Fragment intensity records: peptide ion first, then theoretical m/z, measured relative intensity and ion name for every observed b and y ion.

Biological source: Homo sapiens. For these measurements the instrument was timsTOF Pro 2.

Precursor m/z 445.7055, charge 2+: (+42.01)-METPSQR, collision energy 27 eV
peak 303.101 / 0.408 b2
peak 303.178 / 0.244 y2
peak 390.210 / 0.337 y3
peak 487.262 / 1.000 y4
peak 588.310 / 0.306 y5
peak 717.353 / 0.348 y6

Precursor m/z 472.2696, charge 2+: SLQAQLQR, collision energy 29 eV
peak 303.178 / 0.517 y2
peak 400.219 / 0.494 b4
peak 416.262 / 0.841 y3
peak 544.320 / 0.593 y4
peak 615.357 / 0.643 y5
peak 743.416 / 1.000 y6

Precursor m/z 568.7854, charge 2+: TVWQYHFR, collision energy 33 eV
peak 459.246 / 0.592 y3
peak 515.261 / 0.349 b4
peak 622.310 / 0.665 y4
peak 750.368 / 1.000 y5
peak 936.448 / 0.839 y6
peak 962.452 / 0.115 b7
peak 1035.516 / 0.344 y7

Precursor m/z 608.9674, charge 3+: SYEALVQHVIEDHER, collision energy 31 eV
peak 251.103 / 0.584 b2
peak 380.145 / 0.352 b3
peak 441.220 / 0.719 y3
peak 451.182 / 0.581 b4
peak 517.754 / 0.610 y8^2+
peak 556.247 / 0.596 y4
peak 570.806 / 0.521 b10^2+
peak 631.318 / 0.442 y10^2+
peak 663.335 / 0.277 b6
peak 685.290 / 1.000 y5
peak 687.860 / 0.592 y11^2+
peak 723.378 / 0.745 y12^2+
peak 787.900 / 0.693 y13^2+
peak 798.374 / 0.693 y6
peak 825.892 / 0.165 b14^2+
peak 869.431 / 0.622 y14^2+
peak 897.442 / 0.082 y7
peak 1027.521 / 0.120 b9
peak 1034.501 / 0.348 y8
peak 1162.560 / 0.367 y9
peak 1261.628 / 0.236 y10

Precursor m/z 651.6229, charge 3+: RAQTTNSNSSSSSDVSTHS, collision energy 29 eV
peak 530.257 / 0.592 y5
peak 558.299 / 0.378 b5
peak 732.316 / 0.418 y7
peak 873.417 / 0.463 b8
peak 906.380 / 1.000 y9
peak 1080.444 / 0.488 y11
peak 1194.487 / 0.463 y12

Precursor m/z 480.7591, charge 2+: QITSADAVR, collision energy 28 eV
peak 274.187 / 0.728 y2
peak 345.224 / 0.604 y3
peak 460.251 / 0.485 y4
peak 531.289 / 0.805 y5
peak 618.321 / 0.521 y6
peak 719.368 / 1.000 y7
peak 832.452 / 0.539 y8

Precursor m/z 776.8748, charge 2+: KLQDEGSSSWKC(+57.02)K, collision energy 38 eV
peak 614.314 / 0.625 b5
peak 671.336 / 0.395 b6
peak 845.400 / 1.000 b8
peak 939.435 / 0.543 y8
peak 1068.478 / 0.477 y9
peak 1183.505 / 0.056 y10
peak 1311.563 / 0.441 y11

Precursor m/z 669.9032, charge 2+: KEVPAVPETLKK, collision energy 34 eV
peak 258.145 / 0.686 b2
peak 357.213 / 0.408 b3
peak 489.340 / 0.770 y4
peak 525.303 / 0.461 b5
peak 624.372 / 0.345 b6
peak 715.435 / 0.173 y6
peak 814.503 / 0.314 y7
peak 850.467 / 1.000 b8
peak 885.540 / 0.864 y8
peak 982.593 / 0.665 y9
peak 1064.599 / 0.482 b10
peak 1081.662 / 0.366 y10
peak 1192.694 / 0.539 b11
peak 1210.704 / 0.508 y11

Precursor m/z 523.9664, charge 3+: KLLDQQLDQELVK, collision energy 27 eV
peak 355.270 / 0.384 b3
peak 363.711 / 0.594 b6^2+
peak 366.200 / 0.703 y6^2+
peak 420.253 / 0.555 b7^2+
peak 422.742 / 0.825 y7^2+
peak 470.297 / 0.642 b4
peak 488.308 / 0.895 y4
peak 541.796 / 0.712 b9^2+
peak 598.356 / 0.668 b5
peak 616.366 / 0.467 y5
peak 726.414 / 0.441 b6
peak 731.393 / 1.000 y6
peak 839.499 / 0.310 b7
peak 844.477 / 0.476 y7
peak 972.536 / 0.358 y8
peak 1211.627 / 0.791 b10

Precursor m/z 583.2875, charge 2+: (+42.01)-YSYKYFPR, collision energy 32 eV
peak 293.113 / 0.776 b2
peak 582.303 / 0.761 y4
peak 584.271 / 1.000 b4
peak 710.398 / 0.637 y5
peak 873.462 / 0.403 y6
peak 894.403 / 0.408 b6
peak 960.494 / 0.498 y7
peak 991.456 / 0.811 b7

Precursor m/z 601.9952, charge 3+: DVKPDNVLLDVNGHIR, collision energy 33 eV
peak 482.283 / 0.500 y4
peak 669.320 / 0.438 b6
peak 695.395 / 0.827 y6
peak 731.394 / 1.000 y13^2+
peak 768.389 / 0.494 b7
peak 810.422 / 0.481 y7
peak 881.473 / 0.661 b8
peak 923.506 / 0.457 y8
peak 1036.590 / 0.512 y9
peak 1109.584 / 0.512 b10

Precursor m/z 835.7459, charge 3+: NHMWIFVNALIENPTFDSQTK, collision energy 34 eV
peak 519.249 / 0.588 y9^2+
peak 521.750 / 0.109 b8^2+
peak 557.269 / 0.688 b9^2+
peak 578.278 / 0.271 y5
peak 583.770 / 0.733 y10^2+
peak 613.811 / 0.357 b10^2+
peak 640.312 / 0.633 y11^2+
peak 670.353 / 0.661 b11^2+
peak 682.313 / 0.806 b5
peak 696.854 / 0.583 y12^2+
peak 725.346 / 0.385 y6
peak 732.372 / 0.882 y13^2+
peak 734.874 / 1.000 b12^2+
peak 789.394 / 0.579 y14^2+
peak 791.895 / 0.475 b13^2+
peak 826.394 / 0.461 y7
peak 829.381 / 0.439 b6
peak 890.946 / 0.575 b15^2+
peak 923.447 / 0.403 y8
peak 928.450 / 0.167 b7
peak 1037.490 / 0.195 y9
peak 1042.493 / 0.439 b8
peak 1113.530 / 0.222 b9
peak 1166.532 / 0.416 y10
peak 1226.614 / 0.557 b10
peak 1279.616 / 0.344 y11
peak 1582.783 / 0.190 b13